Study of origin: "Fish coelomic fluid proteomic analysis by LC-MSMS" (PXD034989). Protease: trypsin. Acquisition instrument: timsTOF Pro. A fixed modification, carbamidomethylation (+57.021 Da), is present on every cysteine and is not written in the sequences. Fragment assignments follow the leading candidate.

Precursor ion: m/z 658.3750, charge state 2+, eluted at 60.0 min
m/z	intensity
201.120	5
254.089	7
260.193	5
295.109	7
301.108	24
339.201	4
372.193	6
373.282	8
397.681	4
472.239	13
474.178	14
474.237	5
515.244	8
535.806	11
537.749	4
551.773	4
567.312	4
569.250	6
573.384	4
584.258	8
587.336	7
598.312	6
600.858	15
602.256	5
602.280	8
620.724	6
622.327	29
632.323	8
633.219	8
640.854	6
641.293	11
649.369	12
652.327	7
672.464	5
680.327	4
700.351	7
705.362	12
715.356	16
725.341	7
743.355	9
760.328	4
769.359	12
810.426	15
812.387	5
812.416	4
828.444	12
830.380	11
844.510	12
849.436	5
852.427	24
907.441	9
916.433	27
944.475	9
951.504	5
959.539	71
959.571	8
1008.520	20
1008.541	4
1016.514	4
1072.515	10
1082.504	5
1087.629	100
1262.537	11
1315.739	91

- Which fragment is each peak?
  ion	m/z
y2 +LK	260.193
y3 +I	373.282
y6 +VSL	672.464
y8 +GD	844.510
y9 +D	959.539
y10 +K	1087.629
y11^2 +L	600.858
b4	472.239
b7 +GDV	743.355
b8 +S	830.380
y10-NH3^2	535.806
b3-H2O	339.201
b7-H2O	725.341
b8-H2O	812.387
a2	201.120
a7	715.356
parent-H2O^2	649.369
parent	1315.739

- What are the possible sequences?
  DLKDGDVSLILK [0.99]

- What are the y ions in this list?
  y2, y3, y6, y8, y9, y10 and y11.

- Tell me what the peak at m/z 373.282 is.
  m/z 373.282 is y3: the last 3 residues (ILK), charge 1+.

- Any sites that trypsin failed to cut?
  1 (after K3).

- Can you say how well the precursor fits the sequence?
  Calculated m/z: 658.3770; error: -3.1 ppm.